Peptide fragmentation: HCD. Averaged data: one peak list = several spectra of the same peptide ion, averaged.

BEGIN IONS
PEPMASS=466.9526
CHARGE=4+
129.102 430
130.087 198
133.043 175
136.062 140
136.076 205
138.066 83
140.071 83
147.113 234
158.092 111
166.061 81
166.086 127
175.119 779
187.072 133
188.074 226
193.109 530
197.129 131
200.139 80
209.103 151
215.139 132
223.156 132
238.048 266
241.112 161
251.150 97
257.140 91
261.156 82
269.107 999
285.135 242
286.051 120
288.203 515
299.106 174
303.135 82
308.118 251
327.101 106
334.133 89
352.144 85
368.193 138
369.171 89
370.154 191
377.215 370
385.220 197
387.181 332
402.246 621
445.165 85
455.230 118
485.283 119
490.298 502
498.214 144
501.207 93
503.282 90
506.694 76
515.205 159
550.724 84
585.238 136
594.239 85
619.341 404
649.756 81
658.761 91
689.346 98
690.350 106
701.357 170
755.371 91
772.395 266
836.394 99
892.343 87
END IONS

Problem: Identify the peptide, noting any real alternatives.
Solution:
  HMTQSC[+57.0215]FHASEM[+15.9949]NLR | almost certain

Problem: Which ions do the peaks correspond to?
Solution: 175.119 [y1], 288.203 [y2], 402.246 [y3], 836.394 [y7], 269.107 [b2], 370.154 [b3], 498.214 [b4], 892.343 [b7], 515.205 [b8(2+)], 550.724 [b9(2+)], 594.239 [b10(2+)], 658.761 [b11(2+)], 158.092 [y1-NH3], 385.220 [y3-NH3], 485.283 [y4-CH4SO], 701.357 [y6-CH4SO], 772.395 [y7-CH4SO], 352.144 [b3-H2O], 506.694 [b8-NH3(2+)], 649.756 [b11-H2O(2+)], 241.112 [a2], 209.103 [internal-HA], 257.140 [internal-FH-CO], 285.135 [internal-FH], 445.165 [internal-C[+57.0215]FH], 133.043 [immonium C(cam)]

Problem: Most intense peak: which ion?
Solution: m/z: 269.107 | Ion: b2 | Description: the first 2 residues (HM), charge 1+

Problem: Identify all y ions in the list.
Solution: y1, y2, y3 and y7.

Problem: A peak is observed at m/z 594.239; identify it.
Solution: Ion b10(2+) is the peak at m/z 594.239: the first 10 residues (HMTQSCFHAS), charge 2+.